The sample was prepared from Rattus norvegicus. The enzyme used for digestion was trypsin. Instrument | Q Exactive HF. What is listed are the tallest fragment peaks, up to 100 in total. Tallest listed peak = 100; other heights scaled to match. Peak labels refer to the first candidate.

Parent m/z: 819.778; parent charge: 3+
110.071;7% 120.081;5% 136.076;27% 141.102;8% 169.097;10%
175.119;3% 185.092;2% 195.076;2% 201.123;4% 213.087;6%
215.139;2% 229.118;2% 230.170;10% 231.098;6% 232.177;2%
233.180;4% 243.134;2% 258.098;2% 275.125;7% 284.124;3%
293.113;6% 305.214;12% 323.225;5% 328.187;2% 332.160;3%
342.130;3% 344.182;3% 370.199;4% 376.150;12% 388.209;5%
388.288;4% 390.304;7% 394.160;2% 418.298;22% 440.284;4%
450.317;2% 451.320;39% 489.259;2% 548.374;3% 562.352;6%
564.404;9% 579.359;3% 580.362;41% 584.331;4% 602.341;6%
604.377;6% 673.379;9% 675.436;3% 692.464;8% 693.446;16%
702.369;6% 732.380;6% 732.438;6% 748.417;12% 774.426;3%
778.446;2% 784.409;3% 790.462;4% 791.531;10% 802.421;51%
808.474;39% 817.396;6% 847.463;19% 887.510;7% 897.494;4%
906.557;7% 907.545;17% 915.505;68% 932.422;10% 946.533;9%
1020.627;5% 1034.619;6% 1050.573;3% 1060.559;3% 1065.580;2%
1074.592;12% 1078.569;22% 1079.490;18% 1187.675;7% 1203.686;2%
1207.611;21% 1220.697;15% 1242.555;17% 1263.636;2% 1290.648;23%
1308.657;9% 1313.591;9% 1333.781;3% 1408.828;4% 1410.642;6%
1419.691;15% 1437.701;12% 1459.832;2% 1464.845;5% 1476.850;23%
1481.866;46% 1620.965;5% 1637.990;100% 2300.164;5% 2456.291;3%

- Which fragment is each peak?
  y1 +K(+304.21) (451.320), y2 +E (580.362), y3 +I (693.446), y4 +D (808.474), y5 +V (907.545), y6 +L (1020.627), b2 +HH (275.125), b3 +I (388.209), b4 +T (489.259), b5 +I (602.341), b6 +A (673.379), b7 +E (802.421), b8 +I (915.505), b9 +Y (1078.569), b10 +E (1207.611), b11 +T (1308.657), b12 +E (1437.701), y2-H2O (562.352), y3-H2O (675.436), y4-H2O (790.462), b3-H2O (370.199), b5-H2O (584.331), b6-H2O++ (328.187), b7-H2O (784.409), b8-H2O (897.494), b9-H2O (1060.559), b11-H2O (1290.648), b12-H2O (1419.691), a7 (774.426), a8 (887.510), a9 (1050.573), internal DI-CO (201.123), internal ET-H2O (213.087), internal IT (215.139), internal DI (229.118), internal ET (231.098), internal EI (243.134), internal YE (293.113), internal TEL (344.182), internal YET-H2O (376.150), internal YET (394.160), immonium H (110.071), immonium Y (136.076), whole tag (305.214)

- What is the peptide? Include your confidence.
  HHITIAEIYETELVDIEK(+304.21)
Probability correct: 0.99

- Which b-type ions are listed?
  b2, b3, b4, b5, b6, b7, b8, b9, b10, b11 and b12.

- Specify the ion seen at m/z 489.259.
  The peak at m/z 489.259 belongs to b4, i.e. the first 4 residues (HHIT), charge 1+.

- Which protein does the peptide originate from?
  Beta-soluble NSF attachment protein (Napb, P85969), residues 123 to 140.